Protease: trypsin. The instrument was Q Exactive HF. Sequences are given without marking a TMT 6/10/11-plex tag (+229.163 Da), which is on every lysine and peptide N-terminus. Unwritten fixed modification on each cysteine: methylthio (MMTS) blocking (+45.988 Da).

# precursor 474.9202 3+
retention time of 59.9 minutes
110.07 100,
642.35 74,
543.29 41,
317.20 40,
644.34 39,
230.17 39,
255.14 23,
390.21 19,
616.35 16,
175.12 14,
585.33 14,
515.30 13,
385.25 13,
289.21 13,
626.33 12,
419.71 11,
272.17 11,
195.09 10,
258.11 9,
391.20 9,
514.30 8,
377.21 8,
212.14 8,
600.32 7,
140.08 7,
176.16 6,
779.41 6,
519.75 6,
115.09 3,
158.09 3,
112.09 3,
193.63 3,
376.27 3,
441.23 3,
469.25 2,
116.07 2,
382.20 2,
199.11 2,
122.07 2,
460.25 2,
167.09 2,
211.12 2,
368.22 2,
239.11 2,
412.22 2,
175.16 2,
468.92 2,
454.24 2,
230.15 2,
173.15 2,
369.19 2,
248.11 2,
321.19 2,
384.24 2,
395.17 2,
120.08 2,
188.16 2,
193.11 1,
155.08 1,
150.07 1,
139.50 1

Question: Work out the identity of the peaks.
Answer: 110.07 imm(H) | 112.09 imm(R-NH3) | 158.09 y1-NH3 | 167.09 int HG-CO | 175.12 y1 | 195.09 int HG | 211.12 int TH-CO | 230.17 whole tag | 239.11 int TH | 255.14 y2-NH3 | 258.11 int GAE | 272.17 y2 | 289.21 a1 | 317.20 b1 | 368.22 y3-NH3 | 382.20 b5-H2O++ | 385.25 y3 | 390.21 y7++ | 391.20 b5++ | 395.17 int HGAE | 419.71 b6++ | 468.92 prec-H2O+++ | 469.25 prec-H2O+++ iso1 | 514.30 y4 | 515.30 a3 | 519.75 b8++ | 543.29 b3 | 585.33 y5 | 616.35 a4 | 626.33 b4-H2O | 642.35 y6 | 644.34 b4 | 779.41 y7

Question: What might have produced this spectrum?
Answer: SPETHGAELPR - 0.99

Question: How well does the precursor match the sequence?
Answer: m/z calculated: 474.9228. Resulting error: -5.5 ppm.